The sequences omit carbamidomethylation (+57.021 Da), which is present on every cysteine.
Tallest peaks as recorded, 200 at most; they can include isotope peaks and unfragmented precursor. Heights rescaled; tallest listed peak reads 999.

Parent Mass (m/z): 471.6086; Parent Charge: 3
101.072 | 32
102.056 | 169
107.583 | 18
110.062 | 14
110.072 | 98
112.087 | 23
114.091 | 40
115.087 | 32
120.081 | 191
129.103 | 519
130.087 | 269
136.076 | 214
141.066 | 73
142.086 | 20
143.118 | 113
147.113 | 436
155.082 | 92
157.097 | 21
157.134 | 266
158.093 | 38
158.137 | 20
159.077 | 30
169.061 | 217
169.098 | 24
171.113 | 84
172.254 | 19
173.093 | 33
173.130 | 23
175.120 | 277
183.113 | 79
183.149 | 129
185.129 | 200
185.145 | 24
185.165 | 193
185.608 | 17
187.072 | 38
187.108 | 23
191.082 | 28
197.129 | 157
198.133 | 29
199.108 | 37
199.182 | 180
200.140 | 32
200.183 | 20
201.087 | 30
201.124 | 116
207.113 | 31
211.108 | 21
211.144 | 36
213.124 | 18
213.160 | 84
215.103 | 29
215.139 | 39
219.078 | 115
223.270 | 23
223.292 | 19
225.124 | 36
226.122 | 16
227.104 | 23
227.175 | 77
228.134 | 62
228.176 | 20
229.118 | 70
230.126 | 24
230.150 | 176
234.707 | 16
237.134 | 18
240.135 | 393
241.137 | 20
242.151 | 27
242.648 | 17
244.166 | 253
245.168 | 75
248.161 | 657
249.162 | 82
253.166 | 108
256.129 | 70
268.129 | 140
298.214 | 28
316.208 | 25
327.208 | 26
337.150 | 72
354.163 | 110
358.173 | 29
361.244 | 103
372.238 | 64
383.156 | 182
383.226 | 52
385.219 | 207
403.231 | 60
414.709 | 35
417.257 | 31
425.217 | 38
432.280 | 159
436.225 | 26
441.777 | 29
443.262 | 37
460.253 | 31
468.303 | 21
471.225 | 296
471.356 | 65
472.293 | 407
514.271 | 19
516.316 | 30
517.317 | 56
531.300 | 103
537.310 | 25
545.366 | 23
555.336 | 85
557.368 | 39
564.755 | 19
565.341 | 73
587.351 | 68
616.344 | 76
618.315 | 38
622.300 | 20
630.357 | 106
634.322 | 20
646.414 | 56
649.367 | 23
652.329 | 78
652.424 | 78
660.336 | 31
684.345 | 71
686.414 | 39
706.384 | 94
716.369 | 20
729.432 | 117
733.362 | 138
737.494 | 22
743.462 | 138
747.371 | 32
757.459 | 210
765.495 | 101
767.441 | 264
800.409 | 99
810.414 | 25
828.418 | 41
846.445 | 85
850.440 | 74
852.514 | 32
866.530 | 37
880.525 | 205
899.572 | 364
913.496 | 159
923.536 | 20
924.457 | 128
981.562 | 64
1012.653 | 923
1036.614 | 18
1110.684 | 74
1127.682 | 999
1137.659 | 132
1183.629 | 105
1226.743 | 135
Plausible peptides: {"EGVDLRPTIAITK": "secure, 99%"}
Elemental formula: C62H109N17O20; Calculated monoisotopic mass: 1411.8035 Da; Mass error: +0.3 ppm; Bonds covered: 11 of 12; Protein: GTP cyclohydrolase II (SMACR_07018, A0A8S8ZCW7); Species: Sordaria macrospora; Precursor neutral mass: 1411.804 Da; Residues whose order the peaks leave open: E1-G2
Peak assignments: a1 = 102.06, immonium R-NH3 = 112.09, y1-H2O = 129.10, y1-NH3 = 130.09, y1 = 147.11, a2 = 159.08, b2-H2O = 169.06, b2 = 187.07, y2-H2O = 230.15, y2 = 248.16, b3-H2O = 268.13, int(IAI) = 298.21, y3 = 361.24, y7(2+) = 372.24, b4-H2O = 383.16, int(DLR) = 385.22, y4 = 432.28, y8-NH3(2+) = 441.78, y5 = 545.37, y10-H2O(2+) = 555.34, y6 = 646.41, y7 = 743.46, b8-H2O = 850.44, y8 = 899.57, y9 = 1012.65, y10 = 1127.68, y11 = 1226.74

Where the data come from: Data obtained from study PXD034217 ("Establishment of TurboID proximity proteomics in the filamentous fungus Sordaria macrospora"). Source organism: Sordaria macrospora. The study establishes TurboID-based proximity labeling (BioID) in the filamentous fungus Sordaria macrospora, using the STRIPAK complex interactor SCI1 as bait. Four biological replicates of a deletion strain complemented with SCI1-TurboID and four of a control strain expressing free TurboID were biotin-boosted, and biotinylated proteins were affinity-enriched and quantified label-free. Conditions of this sample: material: mycelium; medium: Sordaria Westergaard's medium with 50 nM biotin and 40 mg/L arginine; time: 4 days growth; treatment: biotin boost 10 µM, 30 min; extract: biotin affinity purification (Strep-Tactin). The digest was prepared with trypsin. Mass spectrometer used: Q Exactive HF. Charge deconvolution was applied to those fragments whose charge was readable.